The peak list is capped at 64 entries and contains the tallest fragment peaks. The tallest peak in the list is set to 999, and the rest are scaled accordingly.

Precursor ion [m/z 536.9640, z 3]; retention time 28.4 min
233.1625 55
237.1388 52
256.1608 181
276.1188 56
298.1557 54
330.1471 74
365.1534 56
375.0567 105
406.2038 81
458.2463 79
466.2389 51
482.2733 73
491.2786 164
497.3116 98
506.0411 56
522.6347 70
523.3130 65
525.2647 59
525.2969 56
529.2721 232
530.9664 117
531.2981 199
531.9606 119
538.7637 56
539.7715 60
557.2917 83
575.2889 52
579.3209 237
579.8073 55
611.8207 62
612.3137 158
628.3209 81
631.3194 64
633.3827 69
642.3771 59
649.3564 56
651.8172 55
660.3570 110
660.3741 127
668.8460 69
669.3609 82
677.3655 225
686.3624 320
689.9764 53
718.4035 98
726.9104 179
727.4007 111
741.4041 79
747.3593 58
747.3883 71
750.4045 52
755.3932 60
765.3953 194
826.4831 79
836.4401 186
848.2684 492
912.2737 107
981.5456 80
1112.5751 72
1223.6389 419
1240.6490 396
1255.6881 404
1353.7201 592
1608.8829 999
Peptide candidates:
#1 (fo)-KVIQYLAHVASSHK (80%)
#2 K(fo)VIQYLAHVASSHK (10%)
The peaks do not settle the modification site.
Marked peaks (best match):
233.1625 55 ?
237.1388 52 ?
256.1608 181 b2
276.1188 56 ?
298.1557 54 ?
330.1471 74 ?
365.1534 56 ?
375.0567 105 ?
406.2038 81 ?
458.2463 79 ?
466.2389 51 ?
482.2733 73 b8-18^2+
491.2786 164 b8^2+
497.3116 98 b4
506.0411 56 ?
522.6347 70 ?
523.3130 65 ?
525.2647 59 ?
525.2969 56 ?
529.2721 232 y5
530.9664 117 p-18^3+
531.2981 199 p-17^3+
531.9606 119 ?
538.7637 56 ?
539.7715 60 ?
557.2917 83 ?
575.2889 52 ?
579.3209 237 ?
579.8073 55 ?
611.8207 62 y11-18^2+
612.3137 158 y11-17^2+
628.3209 81 ?
631.3194 64 ?
633.3827 69 ?
642.3771 59 ?
649.3564 56 ?
651.8172 55 ?
660.3570 110 ?
660.3741 127 b5
668.8460 69 y12-17^2+
669.3609 82 ?
677.3655 225 y12^2+
686.3624 320 ?
689.9764 53 ?
718.4035 98 ?
726.9104 179 y13^2+
727.4007 111 ?
741.4041 79 ?
747.3593 58 ?
747.3883 71 y7-18
750.4045 52 ?
755.3932 60 ?
765.3953 194 y7
826.4831 79 b7-18
836.4401 186 y8
848.2684 492 ?
912.2737 107 ?
981.5456 80 b8
1112.5751 72 y10
1223.6389 419 y11-17
1240.6490 396 y11
1255.6881 404 ?
1353.7201 592 y12
1608.8829 999 p

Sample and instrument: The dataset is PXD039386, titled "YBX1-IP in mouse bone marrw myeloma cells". Sampled organism(s): Mus musculus. Experimental condition: material: bone marrow myeloma cells; treatment: immunoprecipitation with anti-YBX1 antibody; extract: YBX1 immunoprecipitate, in-gel trypsin digest. Digest: trypsin. The instrument in this experiment was Q Exactive HF; ions were fragmented by CID.